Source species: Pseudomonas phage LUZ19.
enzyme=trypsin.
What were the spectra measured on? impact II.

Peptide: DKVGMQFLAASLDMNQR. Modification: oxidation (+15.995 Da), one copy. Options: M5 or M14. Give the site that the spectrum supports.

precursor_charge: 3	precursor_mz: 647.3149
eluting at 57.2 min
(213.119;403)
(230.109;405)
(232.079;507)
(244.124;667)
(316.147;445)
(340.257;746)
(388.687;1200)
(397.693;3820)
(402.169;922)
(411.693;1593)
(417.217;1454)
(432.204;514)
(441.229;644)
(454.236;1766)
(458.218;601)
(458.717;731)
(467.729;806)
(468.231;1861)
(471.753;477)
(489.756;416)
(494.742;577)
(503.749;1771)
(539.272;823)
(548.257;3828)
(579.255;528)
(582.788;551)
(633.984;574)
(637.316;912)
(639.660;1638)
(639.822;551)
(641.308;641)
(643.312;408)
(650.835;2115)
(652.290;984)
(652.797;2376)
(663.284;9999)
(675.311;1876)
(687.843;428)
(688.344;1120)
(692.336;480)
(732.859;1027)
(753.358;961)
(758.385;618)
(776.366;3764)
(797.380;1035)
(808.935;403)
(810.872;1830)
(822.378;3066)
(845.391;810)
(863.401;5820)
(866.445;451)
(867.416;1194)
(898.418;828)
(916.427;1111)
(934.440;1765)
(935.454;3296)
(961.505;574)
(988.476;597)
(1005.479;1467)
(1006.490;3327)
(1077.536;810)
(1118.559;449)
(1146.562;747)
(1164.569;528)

M5 bears the modification, and the peptide is DKVGM[+15.9949]QFLAASLDMNQR. There is a fit between y4 at 548.257, y5 at 663.284 and y7 at 863.401 and M5, and none between y4 at 548.257, y5 at 663.284 and y7 at 863.401 and M14.

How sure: 99%
Assigned peaks:
316.147	int(SLD)
388.687	y6++
411.693	b7++
417.217	y3
432.204	y7++
458.717	y8-H2O++
467.729	y8++
468.231	b8++
494.742	b9-H2O++
503.749	b9++
539.272	b10++
548.257	y4
582.788	b11++
641.308	precursor-H2O+++
663.284	y5
675.311	b6
687.843	b13-H2O++
753.358	b14-H2O++
758.385	b7-CH4SO
776.366	y6
810.872	b15-NH3++
822.378	b7
845.391	y7-H2O
863.401	y7
916.427	y8-H2O
934.440	y8
935.454	b8
988.476	b9-H2O
1005.479	y9
1006.490	b9
1077.536	b10
1118.559	y10
1146.562	b11-H2O
1164.569	b11